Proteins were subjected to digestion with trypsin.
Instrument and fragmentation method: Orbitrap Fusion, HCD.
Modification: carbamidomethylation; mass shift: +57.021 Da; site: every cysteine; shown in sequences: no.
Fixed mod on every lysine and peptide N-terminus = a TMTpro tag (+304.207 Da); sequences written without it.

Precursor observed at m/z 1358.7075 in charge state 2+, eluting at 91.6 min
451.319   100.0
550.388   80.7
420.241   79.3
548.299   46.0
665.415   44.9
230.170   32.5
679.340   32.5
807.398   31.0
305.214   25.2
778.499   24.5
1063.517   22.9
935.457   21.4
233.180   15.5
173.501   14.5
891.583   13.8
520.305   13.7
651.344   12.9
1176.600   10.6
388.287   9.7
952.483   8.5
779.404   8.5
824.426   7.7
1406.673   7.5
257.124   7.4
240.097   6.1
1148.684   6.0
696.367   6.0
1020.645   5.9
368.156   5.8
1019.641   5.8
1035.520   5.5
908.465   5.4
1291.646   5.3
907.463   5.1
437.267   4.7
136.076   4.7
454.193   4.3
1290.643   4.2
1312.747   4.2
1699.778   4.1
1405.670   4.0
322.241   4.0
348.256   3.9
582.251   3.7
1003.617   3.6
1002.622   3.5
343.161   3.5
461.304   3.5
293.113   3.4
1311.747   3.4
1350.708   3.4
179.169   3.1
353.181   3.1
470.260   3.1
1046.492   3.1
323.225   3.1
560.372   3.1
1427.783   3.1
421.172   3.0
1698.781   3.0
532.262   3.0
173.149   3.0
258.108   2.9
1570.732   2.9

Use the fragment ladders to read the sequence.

For precursor m/z 1358.7075 and charge 2+: neutral mass 2715.400 Da.

With water plus a proton (19.018) as the starting point, the y ladder from the C-terminus reads:
y1 451.319: +432.301 = K(+304.21)
y2 550.388: +99.069 = V
y3 665.415: +115.027 = D
y4 778.499: +113.084 = L/I
y5 891.583: +113.084 = L/I
y6 1019.641: +128.058 = Q
y7 1148.684: +129.043 = E
y8 1311.747: +163.063 = Y
Step from the final y ion to the whole peptide (MH+): 1404.66 = a gap, left open

b ladder, starting at 1.007 for a proton, read from the N-terminus:
b1 420.241: +419.234 = D with the terminal +304.21
b2 548.299: +128.058 = Q
b3 679.340: +131.041 = M
b4 807.398: +128.058 = Q
b5 935.457: +128.059 = Q
b6 1063.517: +128.060 = Q
b7 1176.600: +113.083 = L/I
b8 1290.643: +114.043 = N
b9 1405.670: +115.027 = D

The peptide DQMQQQLNDYEQLLDVK is the match, with a theoretical mass of 2715.403 Da. The mass differences alone cannot distinguish L from I.

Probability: 99%
Fragment assignments:
ion	m/z
imm. Y	136.076
EQ-H2O internal	240.097
QQ internal	257.124
EQ internal	258.108
YE internal	293.113
cleaved tag	305.214
LND internal	343.161
b1	420.241
YEQ internal	421.172
y1	451.319
QLLD internal	470.260
a2	520.305
b2	548.299
y2	550.388
a3	651.344
y3	665.415
b3	679.340
y4	778.499
a4	779.404
b4	807.398
y5	891.583
a5	907.463
a5 iso1	908.465
b5	935.457
y6-NH3	1002.622
y6-NH3 iso1	1003.617
y6	1019.641
y6 iso1	1020.645
a6	1035.520
b6-NH3	1046.492
b6	1063.517
y7	1148.684
b7	1176.600
b8	1290.643
b8 iso1	1291.646
y8	1311.747
y8 iso1	1312.747
b9	1405.670